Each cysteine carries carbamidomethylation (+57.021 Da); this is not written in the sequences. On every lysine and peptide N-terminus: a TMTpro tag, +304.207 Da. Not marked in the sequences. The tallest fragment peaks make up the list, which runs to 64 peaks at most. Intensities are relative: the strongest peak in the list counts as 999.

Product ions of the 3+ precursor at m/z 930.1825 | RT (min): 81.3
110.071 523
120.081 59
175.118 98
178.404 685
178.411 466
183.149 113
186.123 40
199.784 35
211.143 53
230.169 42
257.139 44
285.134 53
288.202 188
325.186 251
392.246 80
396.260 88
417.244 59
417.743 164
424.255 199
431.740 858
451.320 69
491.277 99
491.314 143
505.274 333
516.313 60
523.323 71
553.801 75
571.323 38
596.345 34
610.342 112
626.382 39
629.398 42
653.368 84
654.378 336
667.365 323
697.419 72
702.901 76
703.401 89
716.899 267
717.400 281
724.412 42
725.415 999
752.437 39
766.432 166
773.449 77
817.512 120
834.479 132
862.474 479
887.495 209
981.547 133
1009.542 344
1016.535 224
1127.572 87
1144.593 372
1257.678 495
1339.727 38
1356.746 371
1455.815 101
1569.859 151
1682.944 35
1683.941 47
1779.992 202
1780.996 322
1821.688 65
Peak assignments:
- y1 +R, 175.12
- y2 +I, 288.20
- y3 +E, 417.24
- y4 +V, 516.31
- y5 +L, 629.40
- y7 +GS, 773.45
- y8 +N, 887.50
- y9 +E, 1016.54
- y10 +Q, 1144.59
- y11 +I, 1257.68
- y12 +V, 1356.75
- y13 +V, 1455.82
- y14 +N, 1569.86
- y15 +I, 1682.94
- y16 +P, 1779.99
- b1 +S, 392.25
- b2 +V, 491.31
- b3 +Y, 654.38
- b4 +A, 725.42
- b5 +H, 862.47
- b5²⁺, 431.74
- b6 +F, 1009.54
- b6²⁺, 505.27
- b7²⁺ +P, 553.80
- b8²⁺ +I, 610.34
- b9²⁺ +N, 667.37
- b10²⁺ +V, 716.90
- b11²⁺ +V, 766.43
- y10-NH3, 1127.57
- y12-NH3, 1339.73
- a3, 626.38
- a4, 697.42
- a5, 834.48
- a6, 981.55
- int PI-CO, 183.15
- int PI, 211.14
- int HF-CO, 257.14
- int HF, 285.13
- int PIN, 325.19
- int PINV, 424.26
- int PINVV, 523.32
- immonium H, 110.07
- immonium F, 120.08
- b10²⁺ iso1, 717.40
- y15 iso1, 1683.94
- y16 iso1, 1781.00
Best match: SVYAHFPINVVIQENGSLVEIR
Estimated confidence: 99%
Next best: nothing close
Error: +0.5 ppm
Intensity explained: 81%
Backbone bonds with an ion: 20 of 21
Protein match: Large ribosomal subunit protein uL6 (RPL9, P32969)
Protein positions: 94-115
Organism: Homo sapiens
Neutral mass: 2787.526 Da
Stretches of unproven order: G16-S17

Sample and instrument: The sample originates from Homo sapiens. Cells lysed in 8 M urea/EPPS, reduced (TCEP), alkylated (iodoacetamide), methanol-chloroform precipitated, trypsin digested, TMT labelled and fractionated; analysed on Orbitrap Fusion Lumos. Proteins were cut into peptides with trypsin. Peptides were fragmented with HCD and the spectra were recorded on Orbitrap Fusion Lumos.